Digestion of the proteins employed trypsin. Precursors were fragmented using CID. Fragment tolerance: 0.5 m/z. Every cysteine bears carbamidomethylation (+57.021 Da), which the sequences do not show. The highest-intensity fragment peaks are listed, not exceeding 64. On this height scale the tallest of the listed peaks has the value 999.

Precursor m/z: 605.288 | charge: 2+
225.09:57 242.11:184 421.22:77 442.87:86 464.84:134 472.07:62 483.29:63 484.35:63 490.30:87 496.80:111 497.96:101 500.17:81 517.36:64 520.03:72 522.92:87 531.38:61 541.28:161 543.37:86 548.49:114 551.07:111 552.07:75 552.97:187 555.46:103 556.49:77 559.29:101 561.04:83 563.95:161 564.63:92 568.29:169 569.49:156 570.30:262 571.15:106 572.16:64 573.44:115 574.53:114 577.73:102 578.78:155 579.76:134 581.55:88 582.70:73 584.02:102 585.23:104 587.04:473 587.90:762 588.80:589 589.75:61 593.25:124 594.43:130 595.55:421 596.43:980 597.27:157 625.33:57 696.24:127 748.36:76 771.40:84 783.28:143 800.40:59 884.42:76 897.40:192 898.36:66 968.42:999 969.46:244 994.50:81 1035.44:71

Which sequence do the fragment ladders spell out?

Neutral precursor mass: 1208.561 Da, from m/z 605.288 at charge 2+.

Take water plus a proton (19.018) as the start and read the y series from the C-terminus:
y(n) 421.22: +402.20 = a gap that this step does not resolve
y(n) 568.29: +147.07 = F
y(n) 696.24: +127.95 = K/Q
y(n) 783.28: +87.04 = S
y(n) 897.40: +114.12 = N
y(n) 968.42: +71.02 = A
Gap between the last y ion and the whole peptide (MH+): 241.15 = maybe K/Q + L/I; order not shown

For the b series, read from the N-terminus and start from a proton (1.007):
b2 242.11: +241.10 = maybe K/Q + L/I; order not shown
b(n) 1035.44: +793.33 = a gap that this step does not resolve
End of the b ladder to MH+ - H2O: 156.12 = R

The complement of y 421.22 lies 246.08 from b 1035.44: maybe D + M, or F + V, or M(+15.99) + V; order not shown

Partial sequence: [241.10]ANS(K/Q)F[246.08]R.

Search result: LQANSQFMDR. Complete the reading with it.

241.10 Da is LQ, whose residues add up to 241.143.
246.08 Da is MD, whose residues add up to 246.067.
Its calculated mass is 1208.561 Da, and the precursor gives 1208.561.

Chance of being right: 99%
Peaks accounted for:
225.09	b2-NH3
242.11	b2
421.22	y3
568.29	y4
596.43	prec-H2O++
625.33	b6-NH3
696.24	y5
771.40	b7-H2O
783.28	y6
897.40	y7
898.36	y7 M+1
968.42	y8
969.46	y8 M+1
1035.44	b9